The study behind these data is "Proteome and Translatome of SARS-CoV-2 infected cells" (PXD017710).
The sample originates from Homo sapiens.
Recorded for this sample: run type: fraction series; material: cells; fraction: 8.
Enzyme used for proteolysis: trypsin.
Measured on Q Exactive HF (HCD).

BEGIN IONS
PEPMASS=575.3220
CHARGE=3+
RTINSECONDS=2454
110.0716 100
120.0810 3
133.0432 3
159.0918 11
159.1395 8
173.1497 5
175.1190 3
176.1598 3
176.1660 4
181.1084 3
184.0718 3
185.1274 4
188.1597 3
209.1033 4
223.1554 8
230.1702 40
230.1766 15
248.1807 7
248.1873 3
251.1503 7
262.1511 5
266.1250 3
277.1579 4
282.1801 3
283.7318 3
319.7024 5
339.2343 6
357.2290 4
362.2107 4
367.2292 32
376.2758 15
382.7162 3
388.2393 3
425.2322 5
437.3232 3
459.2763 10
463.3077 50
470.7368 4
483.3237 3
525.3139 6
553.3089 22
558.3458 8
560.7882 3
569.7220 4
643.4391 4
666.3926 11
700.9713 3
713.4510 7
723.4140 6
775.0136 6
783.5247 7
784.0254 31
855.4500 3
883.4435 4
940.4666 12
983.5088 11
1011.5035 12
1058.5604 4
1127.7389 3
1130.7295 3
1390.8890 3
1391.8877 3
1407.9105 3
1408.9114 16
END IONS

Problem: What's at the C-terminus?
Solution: Lysine [K].

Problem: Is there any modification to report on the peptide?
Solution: Yep: a TMT 6/10/11-plex tag on the N-terminus, carbamidomethylation on C5 and a TMT 6/10/11-plex tag on K11.

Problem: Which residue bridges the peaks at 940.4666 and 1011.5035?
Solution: For a gap of 71.0369, the match is alanine (A), with residue mass 71.0371.

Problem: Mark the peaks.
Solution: 376.2758 = y1 +K(+229.16), 463.3077 = y2 +S, 713.4510 = y4 +HL, 357.2290 = y4++, 1058.5604 = y8, 367.2292 = b1 +(+229.16)-H, 553.3089 = b2 +W, 277.1579 = b2++, 666.3926 = b3 +I, 723.4140 = b4 +G, 362.2107 = b4++, 883.4435 = b5 +C(+57.02), 940.4666 = b6 +G, 470.7368 = b6++, 1011.5035 = b7 +A, 223.1554 = y2-H2O++, 339.2343 = a1, 525.3139 = a2, 855.4500 = a5, 983.5088 = a7, 181.1084 = int AH-CO, 209.1033 = int AH, 251.1503 = int HL, 266.1250 = int GAH, 110.0716 = Imm-H, 133.0432 = Imm-C(cam), 159.0918 = Imm-W, 230.1702 = whole tag

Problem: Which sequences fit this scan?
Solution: (+229.16)-HWIGC(+57.02)GAHLSK(+229.16), 99%

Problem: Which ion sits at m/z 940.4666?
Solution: Ion b6 is the peak at m/z 940.4666: the first 6 residues (HWIGCG), charge 1+.

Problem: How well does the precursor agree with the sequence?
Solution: The error is +2.8 ppm relative to the theoretical m/z of 575.3204.

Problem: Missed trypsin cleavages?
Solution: None.